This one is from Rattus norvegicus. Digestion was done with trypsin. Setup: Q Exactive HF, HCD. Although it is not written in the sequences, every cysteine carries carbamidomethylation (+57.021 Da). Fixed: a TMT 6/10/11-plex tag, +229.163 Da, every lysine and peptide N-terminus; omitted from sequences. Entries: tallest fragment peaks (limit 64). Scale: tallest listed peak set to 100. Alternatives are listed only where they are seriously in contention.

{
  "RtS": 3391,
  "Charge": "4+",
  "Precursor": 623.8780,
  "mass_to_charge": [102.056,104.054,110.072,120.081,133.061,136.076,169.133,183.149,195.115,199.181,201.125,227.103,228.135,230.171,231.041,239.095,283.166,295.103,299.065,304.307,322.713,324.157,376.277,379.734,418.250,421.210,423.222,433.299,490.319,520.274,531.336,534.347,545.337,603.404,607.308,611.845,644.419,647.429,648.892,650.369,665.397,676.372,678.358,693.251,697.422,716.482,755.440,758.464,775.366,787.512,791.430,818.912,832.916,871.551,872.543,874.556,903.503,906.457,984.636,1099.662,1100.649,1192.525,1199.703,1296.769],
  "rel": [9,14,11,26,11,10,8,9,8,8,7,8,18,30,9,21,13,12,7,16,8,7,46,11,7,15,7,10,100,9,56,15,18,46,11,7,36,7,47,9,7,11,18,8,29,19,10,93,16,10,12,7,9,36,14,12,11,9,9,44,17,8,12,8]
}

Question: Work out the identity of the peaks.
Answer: 102.056 = imm(E), 195.115 = internal PP, 227.103 = internal PE, 228.135 = internal IN, 230.171 = tag ion, 324.157 = internal PPE, 376.277 = y1, 418.250 = b2, 421.210 = internal PPPE, 423.222 = internal LDPP, 490.319 = y2, 520.274 = internal PPPEV, 531.336 = b3, 603.404 = y3, 607.308 = internal PPPEVS, 644.419 = b4, 648.892 = y10 2+, 697.422 = y11 2+, 716.482 = y4, 758.464 = b5, 871.551 = b6, 874.556 = y6, 984.636 = b7, 1099.662 = b8, 1296.769 = y10

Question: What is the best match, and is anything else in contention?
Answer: STIINLLDPPPEVSALINK (confidence 99%)

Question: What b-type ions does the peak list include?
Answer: b2, b3, b4, b5, b6, b7 and b8.